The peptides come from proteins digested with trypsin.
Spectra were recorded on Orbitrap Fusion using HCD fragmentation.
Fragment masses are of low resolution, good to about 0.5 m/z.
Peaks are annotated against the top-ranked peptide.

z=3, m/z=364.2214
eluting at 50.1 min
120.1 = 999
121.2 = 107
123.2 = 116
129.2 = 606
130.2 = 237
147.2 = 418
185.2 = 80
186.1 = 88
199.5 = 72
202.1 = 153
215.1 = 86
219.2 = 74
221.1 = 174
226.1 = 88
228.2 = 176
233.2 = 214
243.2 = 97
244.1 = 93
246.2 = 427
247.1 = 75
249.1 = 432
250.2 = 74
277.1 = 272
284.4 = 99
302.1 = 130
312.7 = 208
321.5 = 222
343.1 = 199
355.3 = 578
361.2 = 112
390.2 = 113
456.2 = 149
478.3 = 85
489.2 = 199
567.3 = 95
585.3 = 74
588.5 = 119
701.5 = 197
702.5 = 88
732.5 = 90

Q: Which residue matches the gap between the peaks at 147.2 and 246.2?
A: The peaks are 99.0 apart, matching valine (V) with residue mass 99.1.

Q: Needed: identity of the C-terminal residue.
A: It is lysine (K).

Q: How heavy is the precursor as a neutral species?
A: Multiplying (m/z − 1.00728) by 3 gives a neutral mass of 1089.642 Da.

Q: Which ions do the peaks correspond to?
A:
y1 +K: 147.2
y2 +V: 246.2
y3 +D: 361.2
y5 +VK: 588.5
y6 +L: 701.5
b3 +LFE: 390.2
y1-H2O: 129.2
y2-H2O: 228.2
a2: 233.2
b2-H2O or b4-H2O 2+: 243.2
y4 or y8 2+: 489.2
imm F: 120.1
y6 M+1: 702.5

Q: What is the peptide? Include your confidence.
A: LFELVKDVK
Chance of being right: 99%

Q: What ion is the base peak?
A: At m/z 120.1 the ion is imm F, which denotes the immonium ion of phenylalanine.

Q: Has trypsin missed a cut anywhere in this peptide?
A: Uncut after K6; total 1.

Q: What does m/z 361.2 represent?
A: That peak, m/z 361.2, is y3: the last 3 residues (DVK), charge 1+.